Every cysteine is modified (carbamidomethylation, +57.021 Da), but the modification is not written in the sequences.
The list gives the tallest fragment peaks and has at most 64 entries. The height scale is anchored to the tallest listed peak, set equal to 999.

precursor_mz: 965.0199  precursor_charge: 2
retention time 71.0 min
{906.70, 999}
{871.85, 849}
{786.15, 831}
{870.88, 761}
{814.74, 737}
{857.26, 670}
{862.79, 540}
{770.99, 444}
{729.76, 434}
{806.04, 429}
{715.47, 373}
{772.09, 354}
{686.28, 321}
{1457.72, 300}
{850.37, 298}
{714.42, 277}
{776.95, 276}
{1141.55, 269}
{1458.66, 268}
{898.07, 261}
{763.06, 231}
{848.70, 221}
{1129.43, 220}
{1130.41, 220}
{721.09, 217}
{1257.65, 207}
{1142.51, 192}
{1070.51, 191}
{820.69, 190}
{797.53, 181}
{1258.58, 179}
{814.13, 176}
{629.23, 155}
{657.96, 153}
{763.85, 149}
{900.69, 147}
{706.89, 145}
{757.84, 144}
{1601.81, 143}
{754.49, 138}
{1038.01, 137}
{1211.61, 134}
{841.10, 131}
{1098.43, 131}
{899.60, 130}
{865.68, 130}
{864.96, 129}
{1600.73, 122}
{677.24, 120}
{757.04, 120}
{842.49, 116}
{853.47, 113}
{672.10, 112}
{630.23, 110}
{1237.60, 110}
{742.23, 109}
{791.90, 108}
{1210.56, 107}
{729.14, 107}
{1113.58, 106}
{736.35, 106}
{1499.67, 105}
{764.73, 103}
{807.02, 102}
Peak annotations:
ion	m/z
y11	1129.43
y13 +GA	1257.65
y16 +GNA	1499.67
y17 +T	1600.73
y18^2 +K	864.96
b11	1070.51
b12 +A	1141.55
b15 +CGV	1457.72
b16^2 +I	786.15
b17^2 +G	814.74
b18^2 +I	870.88
b19^2 +A	906.70
b12+i	1142.51
y13+i	1258.58
b15+i	1458.66
y17+i	1601.81
Match: SLKTGNAGARNACGVIGIAV
Probability correct: 99%
Chemical formula: C80H141N27O26S
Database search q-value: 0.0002
From protein: Superoxide dismutase [Cu-Zn] (sod1, P28758)
Precursor neutral mass: 1928.025 Da

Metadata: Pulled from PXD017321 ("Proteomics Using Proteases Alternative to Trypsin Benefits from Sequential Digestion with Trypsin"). The sample was taken from Schizosaccharomyces pombe OY26. Conditions of this sample: strain: oy26; material: whole cell lysate; extract: in-gel digest with GluC. The peptides come from proteins digested with Glu-C. Run on LTQ Orbitrap Elite, fragmented with CID. Fragments were measured at unit resolution, so match them within 0.5 m/z.